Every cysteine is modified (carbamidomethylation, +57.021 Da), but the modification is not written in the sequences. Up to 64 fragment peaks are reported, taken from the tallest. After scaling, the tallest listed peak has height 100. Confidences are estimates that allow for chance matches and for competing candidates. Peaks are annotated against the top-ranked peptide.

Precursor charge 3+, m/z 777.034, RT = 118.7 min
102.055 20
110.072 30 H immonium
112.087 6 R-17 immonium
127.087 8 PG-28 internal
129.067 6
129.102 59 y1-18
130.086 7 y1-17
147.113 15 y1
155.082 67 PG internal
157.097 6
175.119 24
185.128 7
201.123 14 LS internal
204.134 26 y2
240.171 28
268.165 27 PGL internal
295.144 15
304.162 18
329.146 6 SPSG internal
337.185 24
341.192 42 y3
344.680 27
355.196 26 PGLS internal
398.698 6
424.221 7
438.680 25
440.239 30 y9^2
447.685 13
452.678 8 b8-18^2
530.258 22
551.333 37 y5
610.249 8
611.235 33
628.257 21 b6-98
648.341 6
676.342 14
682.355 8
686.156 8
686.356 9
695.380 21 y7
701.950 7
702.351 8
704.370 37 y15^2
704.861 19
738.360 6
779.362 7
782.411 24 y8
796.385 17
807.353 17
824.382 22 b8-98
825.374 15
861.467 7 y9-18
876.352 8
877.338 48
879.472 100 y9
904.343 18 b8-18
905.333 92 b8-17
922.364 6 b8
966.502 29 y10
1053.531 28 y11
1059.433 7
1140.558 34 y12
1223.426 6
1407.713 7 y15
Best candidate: QGGRCS[+79.9663]PVPGLSSSPSGSPLHGK (confidence 0.99)
Modifications: phosphorylation on S6
Elemental formula: C93H154N31O35PS
Theoretical neutral mass: 2328.0682 Da
Bond coverage: 11 of 22
Source protein: BCAS3 microtubule associated cell migration factor (BCAS3, Q9H6U6)
Measured neutral mass: 2328.080 Da

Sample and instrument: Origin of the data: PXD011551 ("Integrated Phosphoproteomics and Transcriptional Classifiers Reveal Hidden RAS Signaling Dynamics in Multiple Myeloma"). Organism: Homo sapiens. Peptides were generated by digestion with trypsin. Fragmentation: HCD; instrument: Q Exactive Plus.